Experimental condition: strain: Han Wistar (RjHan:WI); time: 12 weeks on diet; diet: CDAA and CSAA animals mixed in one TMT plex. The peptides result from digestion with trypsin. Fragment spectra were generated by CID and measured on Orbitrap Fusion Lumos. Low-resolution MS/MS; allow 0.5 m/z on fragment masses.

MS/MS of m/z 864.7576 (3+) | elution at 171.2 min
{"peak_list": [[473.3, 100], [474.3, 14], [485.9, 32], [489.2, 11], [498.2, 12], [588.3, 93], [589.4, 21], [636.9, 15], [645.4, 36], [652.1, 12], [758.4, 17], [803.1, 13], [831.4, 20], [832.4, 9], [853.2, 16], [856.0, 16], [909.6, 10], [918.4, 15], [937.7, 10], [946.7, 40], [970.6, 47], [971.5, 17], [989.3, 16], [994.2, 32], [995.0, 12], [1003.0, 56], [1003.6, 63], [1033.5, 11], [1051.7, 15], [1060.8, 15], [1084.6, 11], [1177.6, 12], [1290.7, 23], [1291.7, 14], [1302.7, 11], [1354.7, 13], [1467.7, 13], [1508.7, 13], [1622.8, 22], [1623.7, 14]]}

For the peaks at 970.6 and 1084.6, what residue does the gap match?
The distance between the peaks is 114.0, which fits the residue mass of asparagine (N), 114.0.

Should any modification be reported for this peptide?
Yes. Modification entry: a TMT 6/10/11-plex tag on the N-terminus, carbamidomethylation on C1, dioxidation on W12 and a TMT 6/10/11-plex tag on K20.

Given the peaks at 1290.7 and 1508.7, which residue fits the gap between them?
The gap amounts to 218.0; the matching residue is tryptophan (W) with dioxidation at residue mass 218.1.

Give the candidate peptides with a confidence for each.
[TMT6plex]-C[Carbamidomethyl]VGVGESDGSIW[Dioxidation]NPDGIDPK[TMT6plex]
Reliability: strong, 90%
Other possibilities: -

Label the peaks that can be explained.
473.3 (y(2) +PK[TMT6plex]), 588.3 (y(3) +D), 758.4 (y(5) +GI), 970.6 (y(7) +PD), 485.9 (y(7)²⁺), 1084.6 (y(8) +N), 1302.7 (y(9) +W[Dioxidation]), 652.1 (y(9)²⁺), 489.2 (b(2) +[TMT6plex]-C[Carbamidomethyl]V), 645.4 (b(4) +GV), 831.4 (b(6) +GE), 1033.5 (b(8) +SD), 1177.6 (b(10) +GS), 1290.7 (b(11) +I), 1508.7 (b(12) +W[Dioxidation]), 1622.8 (b(13) +N), 946.7 (b(16)²⁺ +PDG), 1003.0 (b(17)²⁺ +I), 1060.8 (b(18)²⁺ +D), 636.9 (b(11)-H2O²⁺), 803.1 (b(13)-H2O²⁺), 994.2 (b(17)-H2O²⁺), 918.4 (b(7) or b(15)²⁺), 937.7 (b(16)-H2O²⁺ or y(15)-NH3²⁺), 474.3 (y(2) 13C), 832.4 (b(6) 13C), 971.5 (y(7) 13C), 1291.7 (b(11) 13C), 1623.7 (b(13) 13C)

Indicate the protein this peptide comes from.
Glutamate dehydrogenase 1, mitochondrial (Glud1, P10860), residues 327 to 346.